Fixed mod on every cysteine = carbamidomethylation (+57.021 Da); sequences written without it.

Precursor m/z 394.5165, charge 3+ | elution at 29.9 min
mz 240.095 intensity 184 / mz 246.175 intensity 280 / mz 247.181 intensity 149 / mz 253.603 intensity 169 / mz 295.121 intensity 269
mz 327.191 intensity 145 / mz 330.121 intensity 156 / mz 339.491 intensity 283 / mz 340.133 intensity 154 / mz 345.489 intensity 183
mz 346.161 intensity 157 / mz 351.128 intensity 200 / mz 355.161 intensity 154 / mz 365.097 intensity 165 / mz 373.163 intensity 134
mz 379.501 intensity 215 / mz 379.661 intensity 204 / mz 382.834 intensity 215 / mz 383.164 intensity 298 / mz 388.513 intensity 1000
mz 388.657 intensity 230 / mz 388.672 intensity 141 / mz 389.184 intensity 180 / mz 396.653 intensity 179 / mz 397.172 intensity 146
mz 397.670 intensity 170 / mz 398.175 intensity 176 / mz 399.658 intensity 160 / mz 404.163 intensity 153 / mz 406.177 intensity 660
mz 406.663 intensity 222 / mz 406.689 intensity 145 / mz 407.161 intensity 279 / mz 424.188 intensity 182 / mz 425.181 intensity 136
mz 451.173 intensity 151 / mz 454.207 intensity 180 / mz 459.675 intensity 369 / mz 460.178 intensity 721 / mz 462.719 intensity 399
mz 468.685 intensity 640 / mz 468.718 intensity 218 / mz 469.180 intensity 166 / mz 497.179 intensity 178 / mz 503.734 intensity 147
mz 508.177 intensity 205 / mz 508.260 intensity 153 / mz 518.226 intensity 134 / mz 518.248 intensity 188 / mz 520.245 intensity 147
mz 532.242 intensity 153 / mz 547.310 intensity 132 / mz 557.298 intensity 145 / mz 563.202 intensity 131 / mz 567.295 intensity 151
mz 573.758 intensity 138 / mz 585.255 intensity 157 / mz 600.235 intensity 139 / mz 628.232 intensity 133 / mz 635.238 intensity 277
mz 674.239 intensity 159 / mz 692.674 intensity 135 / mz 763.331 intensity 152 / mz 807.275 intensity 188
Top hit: no reliable match

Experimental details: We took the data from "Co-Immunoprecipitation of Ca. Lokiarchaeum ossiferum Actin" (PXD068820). organism=Candidatus Lokiarchaeum ossiferum. Experimental condition: material: formaldehyde-crosslinked cell lysate; treatment: anti-Lokiactin antibody pull-down; extract: immunoprecipitation, on-bead digest. Protease: trypsin. The data come from timsTOF HT.